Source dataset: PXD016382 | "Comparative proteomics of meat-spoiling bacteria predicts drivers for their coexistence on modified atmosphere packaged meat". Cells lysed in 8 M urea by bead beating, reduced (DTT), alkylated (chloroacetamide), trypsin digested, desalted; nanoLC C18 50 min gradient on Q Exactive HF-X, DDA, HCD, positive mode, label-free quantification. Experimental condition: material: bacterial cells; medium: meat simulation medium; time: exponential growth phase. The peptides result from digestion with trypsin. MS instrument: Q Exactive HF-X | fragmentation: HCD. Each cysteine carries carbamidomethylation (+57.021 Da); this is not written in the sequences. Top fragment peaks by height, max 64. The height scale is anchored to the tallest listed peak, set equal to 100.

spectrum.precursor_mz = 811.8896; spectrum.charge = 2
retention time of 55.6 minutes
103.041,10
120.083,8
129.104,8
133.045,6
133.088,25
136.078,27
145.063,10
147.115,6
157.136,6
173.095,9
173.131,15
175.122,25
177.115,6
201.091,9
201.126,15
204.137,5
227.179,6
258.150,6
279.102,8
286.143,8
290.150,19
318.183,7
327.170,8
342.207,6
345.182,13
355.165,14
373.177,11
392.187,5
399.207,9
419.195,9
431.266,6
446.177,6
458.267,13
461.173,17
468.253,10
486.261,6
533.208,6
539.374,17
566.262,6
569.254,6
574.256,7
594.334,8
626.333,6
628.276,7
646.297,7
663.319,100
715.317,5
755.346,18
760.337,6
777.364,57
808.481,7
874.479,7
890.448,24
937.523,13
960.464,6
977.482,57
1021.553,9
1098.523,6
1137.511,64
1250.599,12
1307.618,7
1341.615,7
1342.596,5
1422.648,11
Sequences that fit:
#1 LSN(+0.98)GLCSLNPFEDR (very strong)
Modifications: deamidation on N3; Theoretical neutral mass: 1621.7406 Da; Precursor mass error: +14.8 ppm; Bonds covered: 13 of 13; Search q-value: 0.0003; Protein's organism: Carnobacterium divergens; Neutral mass: 1621.765 Da
Labelled peaks: y5 at 663.319; y9 at 1137.511; y8 at 977.482; y6 at 777.364; y1 at 175.122; y7 at 890.448; y2 at 290.150; y13++ at 755.346; b2 at 201.126; a2 at 173.131; b4-H2O at 355.165; a5 at 458.267; a4 at 345.182; y10 at 1250.599; y12 at 1422.648; b4 at 373.177; b5-H2O at 468.253; y3 at 419.195; int. N(+0.98)GL at 286.143; F immonium at 120.083; b6 at 646.297; y11 at 1307.618; y6-NH3 at 760.337; C(cam) immonium at 133.045; b9 at 960.464; b5 at 486.261; y4 at 566.262; int. N(+0.98)GLC at 446.177; b7-H2O at 715.317